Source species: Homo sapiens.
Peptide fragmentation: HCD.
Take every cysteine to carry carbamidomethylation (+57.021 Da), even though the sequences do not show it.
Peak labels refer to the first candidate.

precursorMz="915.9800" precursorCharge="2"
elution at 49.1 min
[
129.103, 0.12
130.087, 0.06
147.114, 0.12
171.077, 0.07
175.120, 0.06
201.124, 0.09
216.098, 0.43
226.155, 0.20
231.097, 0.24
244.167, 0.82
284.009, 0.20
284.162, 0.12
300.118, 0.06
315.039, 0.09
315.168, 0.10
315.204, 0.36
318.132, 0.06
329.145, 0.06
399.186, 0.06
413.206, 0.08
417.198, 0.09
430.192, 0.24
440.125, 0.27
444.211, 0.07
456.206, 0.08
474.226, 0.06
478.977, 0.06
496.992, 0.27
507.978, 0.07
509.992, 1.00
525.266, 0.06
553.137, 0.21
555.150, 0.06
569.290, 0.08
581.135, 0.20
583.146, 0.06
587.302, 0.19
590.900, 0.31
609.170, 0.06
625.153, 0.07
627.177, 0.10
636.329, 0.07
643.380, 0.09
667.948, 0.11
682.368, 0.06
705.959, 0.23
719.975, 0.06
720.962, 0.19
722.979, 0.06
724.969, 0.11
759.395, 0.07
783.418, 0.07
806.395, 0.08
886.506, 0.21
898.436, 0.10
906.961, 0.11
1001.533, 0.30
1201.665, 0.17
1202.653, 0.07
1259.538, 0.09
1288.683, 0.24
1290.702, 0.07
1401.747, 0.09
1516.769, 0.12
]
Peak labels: y1-H2O 129.103; y1-NH3 130.087; y1 147.114; b2 216.098; y2-H2O 226.155; y2 244.167; b3 315.168; y3 315.204; internal NVD 329.145; internal DLST 417.198; b4 430.192; internal DQSI 444.211; b5-H2O 525.266; y12-NH3++ 636.329; y6 643.380; y8 886.506; y9 1001.533; y11 1201.665; y12 1288.683; y13 1401.747; b14 1516.769
Candidates, best first:
1. TNVDLSTVDKDQSIAPK (secure, 99%)
Modifications: none; Molecular formula: C77H131N21O30; Precursor mass error: +4.6 ppm; Matched intensity: 41%; Order not fixed by the main ion series: T1-N2, T7-V8, K10-D11, Q12-I14